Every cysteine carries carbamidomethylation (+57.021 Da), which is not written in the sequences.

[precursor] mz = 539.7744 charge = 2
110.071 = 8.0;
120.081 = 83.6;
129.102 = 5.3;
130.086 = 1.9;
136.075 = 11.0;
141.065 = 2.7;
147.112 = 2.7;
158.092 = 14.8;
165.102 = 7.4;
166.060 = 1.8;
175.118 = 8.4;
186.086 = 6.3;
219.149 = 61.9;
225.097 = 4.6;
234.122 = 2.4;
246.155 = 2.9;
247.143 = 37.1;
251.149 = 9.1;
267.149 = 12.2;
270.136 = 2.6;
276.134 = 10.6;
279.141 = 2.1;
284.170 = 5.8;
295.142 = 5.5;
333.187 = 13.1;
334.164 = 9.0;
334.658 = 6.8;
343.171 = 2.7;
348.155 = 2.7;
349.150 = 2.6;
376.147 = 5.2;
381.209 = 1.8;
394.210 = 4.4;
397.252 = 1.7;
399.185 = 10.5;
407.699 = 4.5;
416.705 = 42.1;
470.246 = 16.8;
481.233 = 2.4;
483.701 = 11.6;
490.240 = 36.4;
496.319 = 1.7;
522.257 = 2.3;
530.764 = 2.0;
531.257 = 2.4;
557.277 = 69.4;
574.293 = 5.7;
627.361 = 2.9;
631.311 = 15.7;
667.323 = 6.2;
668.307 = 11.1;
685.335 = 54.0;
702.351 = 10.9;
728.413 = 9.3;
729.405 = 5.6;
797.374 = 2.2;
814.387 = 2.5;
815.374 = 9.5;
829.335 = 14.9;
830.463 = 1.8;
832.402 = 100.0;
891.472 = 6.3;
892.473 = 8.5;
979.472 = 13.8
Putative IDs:
1) VFFQSHSAR: secure, 99%
Calculated monoisotopic mass: 1077.5356 Da
Intensity explained: 79%
Bond coverage: 8 of 8
Source protein: DNA-directed RNA polymerase II subunit RPB9 (POLR2I, P36954)
Residues the ladder does not order: none
Annotation:
110.071,immonium H
120.081,immonium F
158.092,y1-NH3
175.118,y1
219.149,a2
225.097,internal-SH
246.155,y2
247.143,b2
267.149,internal-FF-CO
270.136,y5-H2O²⁺
276.134,internal-FQ
279.141,y5²⁺
295.142,internal-FF
333.187,y3
334.164,y6-H2O²⁺
334.658,y6-NH3²⁺
343.171,y6²⁺
394.210,b3
407.699,y7-H2O²⁺
416.705,y7²⁺
470.246,y4
481.233,y8-H2O²⁺
490.240,y8²⁺
530.764,precursor-H2O²⁺
531.257,precursor-NH3²⁺
557.277,y5
667.323,y6-H2O
668.307,y6-NH3
685.335,y6
814.387,y7-H2O
815.374,b7-H2O
832.402,y7
979.472,y8

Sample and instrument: The sample under study is from Homo sapiens. Fragmentation used: HCD.